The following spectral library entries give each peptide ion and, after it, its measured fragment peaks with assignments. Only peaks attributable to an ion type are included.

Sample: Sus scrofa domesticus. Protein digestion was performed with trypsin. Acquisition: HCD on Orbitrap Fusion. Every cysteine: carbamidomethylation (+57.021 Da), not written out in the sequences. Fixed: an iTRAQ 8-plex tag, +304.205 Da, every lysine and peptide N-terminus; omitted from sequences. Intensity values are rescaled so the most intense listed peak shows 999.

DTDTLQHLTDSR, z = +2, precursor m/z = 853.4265
    peak_mz=110.071; i=198; ion=immonium H
    peak_mz=175.119; i=159; ion=y(1)+
    peak_mz=245.125; i=50; ion=y(2)-NH3+
    peak_mz=251.150; i=46; ion=int(HL)
    peak_mz=262.151; i=999; ion=y(2)+
    peak_mz=377.178; i=49; ion=y(3)+
    peak_mz=420.235; i=518; ion=b(1)+
    peak_mz=467.226; i=59; ion=int(HLTD)
    peak_mz=478.227; i=74; ion=y(4)+
    peak_mz=558.286; i=55; ion=b(7)++
    peak_mz=591.311; i=87; ion=y(5)+
    peak_mz=636.310; i=275; ion=b(3)+
    peak_mz=711.345; i=39; ion=y(6)-NH3+
    peak_mz=719.343; i=57; ion=b(4)-H2O+
    peak_mz=728.369; i=130; ion=y(6)+
    peak_mz=737.362; i=105; ion=b(4)+
    peak_mz=832.430; i=50; ion=b(5)-H2O+
    peak_mz=844.431; i=72; ion=prec-H2O++
    peak_mz=844.929; i=96; ion=prec-NH3++
    peak_mz=850.443; i=94; ion=b(5)+
    peak_mz=856.430; i=89; ion=y(7)+
    peak_mz=969.502; i=52; ion=y(8)+
    peak_mz=978.501; i=216; ion=b(6)+
    peak_mz=1070.558; i=253; ion=y(9)+
    peak_mz=1115.554; i=42; ion=b(7)+
    peak_mz=1185.574; i=60; ion=y(10)+
    peak_mz=1269.612; i=39; ion=y(11)-NH3+
    peak_mz=1286.632; i=203; ion=y(11)+
    peak_mz=1444.727; i=71; ion=b(10)+
Probability correct: 99%

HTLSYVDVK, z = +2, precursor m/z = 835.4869
    peak_mz=110.071; i=619; ion=immonium H
    peak_mz=305.208; i=880; ion=whole tag
    peak_mz=414.272; i=555; ion=a(1)+
    peak_mz=442.267; i=999; ion=b(1)+
    peak_mz=451.313; i=972; ion=y(1)+
    peak_mz=525.302; i=217; ion=b(2)-H2O+
    peak_mz=543.315; i=266; ion=b(2)+
    peak_mz=550.382; i=907; ion=y(2)+
    peak_mz=560.801; i=186; ion=b(7)++
    peak_mz=656.398; i=287; ion=b(3)+
    peak_mz=665.408; i=295; ion=y(3)+
    peak_mz=743.431; i=204; ion=b(4)+
    peak_mz=888.481; i=223; ion=b(5)-H2O+
    peak_mz=906.491; i=206; ion=b(5)+
    peak_mz=1120.584; i=475; ion=b(7)+
    peak_mz=1219.656; i=239; ion=b(8)+
Probability correct: 99%

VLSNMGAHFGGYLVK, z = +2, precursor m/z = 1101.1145
    peak_mz=110.071; i=175; ion=immonium H
    peak_mz=136.076; i=47; ion=immonium Y
    peak_mz=376.283; i=187; ion=a(1)+
    peak_mz=404.276; i=999; ion=b(1)+
    peak_mz=451.313; i=619; ion=y(1)+
    peak_mz=489.365; i=65; ion=a(2)+
    peak_mz=517.360; i=330; ion=b(2)+
    peak_mz=550.382; i=175; ion=y(2)+
    peak_mz=557.801; i=136; ion=b(8)++
    peak_mz=586.385; i=81; ion=b(3)-H2O+
    peak_mz=604.392; i=105; ion=b(3)+
    peak_mz=663.466; i=120; ion=y(3)+
    peak_mz=688.354; i=144; ion=b(11)++
    peak_mz=700.423; i=45; ion=b(4)-H2O+
    peak_mz=718.439; i=228; ion=b(4)+
    peak_mz=769.887; i=148; ion=b(12)++
    peak_mz=826.434; i=53; ion=b(13)++
    peak_mz=826.928; i=68; ion=b(13)++ M+1
    peak_mz=849.473; i=137; ion=b(5)+
    peak_mz=883.543; i=51; ion=y(5)+
    peak_mz=906.498; i=194; ion=b(6)+
    peak_mz=940.575; i=163; ion=y(6)+
    peak_mz=949.535; i=74; ion=a(7)+
    peak_mz=977.534; i=292; ion=b(7)+
    peak_mz=1086.599; i=96; ion=a(8)+
    peak_mz=1087.633; i=160; ion=y(7)+
    peak_mz=1114.594; i=168; ion=b(8)+
    peak_mz=1224.692; i=89; ion=y(8)+
    peak_mz=1233.670; i=44; ion=a(9)+
    peak_mz=1261.659; i=61; ion=b(9)+
    peak_mz=1352.754; i=64; ion=y(10)+
    peak_mz=1538.778; i=47; ion=b(12)+
Probability correct: 99%

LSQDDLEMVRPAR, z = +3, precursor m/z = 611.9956
    peak_mz=175.119; i=614; ion=y(1)+
    peak_mz=216.098; i=143; ion=int(SQ)
    peak_mz=243.134; i=108; ion=int(LE)
    peak_mz=326.182; i=236; ion=y(3)-NH3+
    peak_mz=331.125; i=73; ion=int(SQD)
    peak_mz=343.209; i=614; ion=y(3)+
    peak_mz=365.214; i=384; ion=y(6)++
    peak_mz=390.298; i=110; ion=a(1)+
    peak_mz=418.292; i=651; ion=b(1)+
    peak_mz=429.735; i=103; ion=y(7)++
    peak_mz=446.153; i=129; ion=int(SQDD)
    peak_mz=482.284; i=254; ion=y(4)-NH3+
    peak_mz=486.277; i=999; ion=y(8)++
    peak_mz=505.325; i=130; ion=b(2)+
    peak_mz=543.791; i=479; ion=y(9)++
    peak_mz=581.352; i=328; ion=y(5)-NH3+
    peak_mz=601.305; i=107; ion=y(10)++
    peak_mz=633.382; i=76; ion=b(3)+
    peak_mz=665.331; i=78; ion=y(11)++
    peak_mz=665.832; i=92; ion=y(11)++ M+1
    peak_mz=708.849; i=434; ion=y(12)++
    peak_mz=712.394; i=454; ion=y(6)-NH3+
    peak_mz=729.423; i=94; ion=y(6)+
    peak_mz=748.411; i=183; ion=b(4)+
    peak_mz=841.435; i=360; ion=y(7)-NH3+
    peak_mz=846.427; i=105; ion=b(5)-NH3+
    peak_mz=863.436; i=528; ion=b(5)+
    peak_mz=954.522; i=112; ion=y(8)-NH3+
    peak_mz=976.514; i=89; ion=b(6)+
    peak_mz=1069.548; i=92; ion=y(9)-NH3+
    peak_mz=1105.563; i=90; ion=b(7)+
    peak_mz=1184.575; i=104; ion=y(10)-NH3+
Probability correct: 99%